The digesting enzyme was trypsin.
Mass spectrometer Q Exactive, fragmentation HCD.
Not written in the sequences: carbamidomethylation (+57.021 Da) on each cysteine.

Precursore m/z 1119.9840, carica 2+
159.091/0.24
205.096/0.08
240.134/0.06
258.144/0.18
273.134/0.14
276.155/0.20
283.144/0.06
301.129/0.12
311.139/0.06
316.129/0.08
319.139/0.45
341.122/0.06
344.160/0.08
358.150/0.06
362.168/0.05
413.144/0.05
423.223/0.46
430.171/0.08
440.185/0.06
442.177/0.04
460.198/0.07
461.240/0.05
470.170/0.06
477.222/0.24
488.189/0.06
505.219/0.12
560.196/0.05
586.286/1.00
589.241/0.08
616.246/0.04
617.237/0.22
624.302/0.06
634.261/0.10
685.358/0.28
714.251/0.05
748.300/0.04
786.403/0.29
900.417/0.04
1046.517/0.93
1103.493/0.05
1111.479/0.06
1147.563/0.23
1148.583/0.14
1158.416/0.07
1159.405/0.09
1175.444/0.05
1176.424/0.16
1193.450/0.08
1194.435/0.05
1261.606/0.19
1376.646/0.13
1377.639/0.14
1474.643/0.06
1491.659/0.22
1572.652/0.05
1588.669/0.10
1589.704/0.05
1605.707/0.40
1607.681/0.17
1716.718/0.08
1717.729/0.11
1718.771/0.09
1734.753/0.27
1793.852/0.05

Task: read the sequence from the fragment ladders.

The neutral mass of the precursor (m/z 1119.9840, 2+) is 2237.953 Da.

Series: y; read from: C-terminus; start: water plus a proton (19.018):
y2 276.155: +257.137 = possibly E + K, or R + T
y3 423.223: +147.068 = F
y4 586.286: +163.063 = Y
y5 685.358: +99.072 = V
y6 786.403: +101.045 = T
y8 1046.517: +260.114 = possibly L/I + M(+15.99), or P + Y
y9 1147.563: +101.046 = T
y10 1261.606: +114.043 = N
y11 1376.646: +115.040 = D
y12 1491.659: +115.013 = D
y13 1605.707: +114.048 = N
y14 1734.753: +129.046 = E
Gap from the last y ion to MH+: 504.21 = residues left unassigned

b series, reading in from the N-terminus, initial value a proton (1.007):
b2 205.096: +204.089 = possibly F + G
b3 319.139: +114.043 = N
b4 505.219: +186.080 = W
b5 634.261: +129.042 = E
b6 748.300: +114.039 = N
b(n) 1193.450: +445.150 = residues left unassigned

Result: [204.089]NWENDDNT[260.114]TVYF[257.137], incomplete where a mass is shown.

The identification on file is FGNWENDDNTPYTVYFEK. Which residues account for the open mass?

204.089: FG, 204.090 by calculation
260.114: PY, 260.116 by calculation
257.137: EK, 257.138 by calculation
Whole peptide: calculated 2237.954 Da, measured 2237.953.

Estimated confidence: 0.99
Marked peaks: 159.091 is imm W; 205.096 is b2; 258.144 is y2-18; 276.155 is y2; 283.144 is int. YF-28; 301.129 is b3-18; 311.139 is int. YF; 316.129 is int. WE; 319.139 is b3; 344.160 is int. TPY-18; 358.150 is int. GNW; 362.168 is int. TPY; 423.223 is y3; 430.171 is int. NWE; 461.240 is int. PYTV; 477.222 is a4; 488.189 is b4-17; 505.219 is b4; 586.286 is y4; 616.246 is b5-18; 617.237 is b5-17; 624.302 is int. PYTVY; 634.261 is b5; 685.358 is y5; 748.300 is b6; 786.403 is y6; 1046.517 is y8; 1111.479 is parent-17^2+; 1147.563 is y9; 1175.444 is b10-18; 1176.424 is b10-17; 1193.450 is b10; 1261.606 is y10; 1376.646 is y11; 1377.639 is y11 M+1; 1474.643 is y12-17; 1491.659 is y12; 1588.669 is y13-17; 1605.707 is y13; 1717.729 is y14-17; 1734.753 is y14